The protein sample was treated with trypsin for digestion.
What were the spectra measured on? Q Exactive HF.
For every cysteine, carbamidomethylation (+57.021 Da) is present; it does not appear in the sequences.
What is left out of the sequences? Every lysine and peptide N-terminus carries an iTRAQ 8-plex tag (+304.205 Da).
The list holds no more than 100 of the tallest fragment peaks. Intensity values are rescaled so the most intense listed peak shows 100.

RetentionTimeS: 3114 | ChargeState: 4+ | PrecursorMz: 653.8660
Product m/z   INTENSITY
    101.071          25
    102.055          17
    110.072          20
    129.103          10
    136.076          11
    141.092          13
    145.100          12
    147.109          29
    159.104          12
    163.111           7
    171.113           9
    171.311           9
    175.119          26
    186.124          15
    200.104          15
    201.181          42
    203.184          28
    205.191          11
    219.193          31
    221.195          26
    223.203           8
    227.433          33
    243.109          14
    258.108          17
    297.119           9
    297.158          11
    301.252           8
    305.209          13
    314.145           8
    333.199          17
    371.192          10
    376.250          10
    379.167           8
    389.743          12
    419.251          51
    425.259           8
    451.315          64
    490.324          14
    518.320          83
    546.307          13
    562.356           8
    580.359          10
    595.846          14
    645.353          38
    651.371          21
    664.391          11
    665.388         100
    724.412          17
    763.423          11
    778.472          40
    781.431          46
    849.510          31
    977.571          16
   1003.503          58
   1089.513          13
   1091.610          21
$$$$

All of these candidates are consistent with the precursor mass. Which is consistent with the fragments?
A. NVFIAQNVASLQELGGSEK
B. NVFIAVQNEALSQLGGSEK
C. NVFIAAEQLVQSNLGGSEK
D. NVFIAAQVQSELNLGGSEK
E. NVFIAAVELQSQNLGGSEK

Answer A: NVFIAQNVASLQELGGSEK.

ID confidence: 0.99
Explained peaks:
y1+ 451.315
y2+ 580.359
y4+ 724.412
y5+ 781.431
b1+ 419.251
b2+ 518.320
b3+ 665.388
b4+ 778.472
b5+ 849.510
b6+ 977.571
b7+ 1091.610
y5-H2O+ 763.423
a2+ 490.324
internal-VA 171.113
internal-AQ 200.104
internal-QN 243.109
internal-QE 258.108
internal-AQN 314.145
internal-LQE 371.192
immonium Q 101.071
immonium E 102.055
intact tag 305.209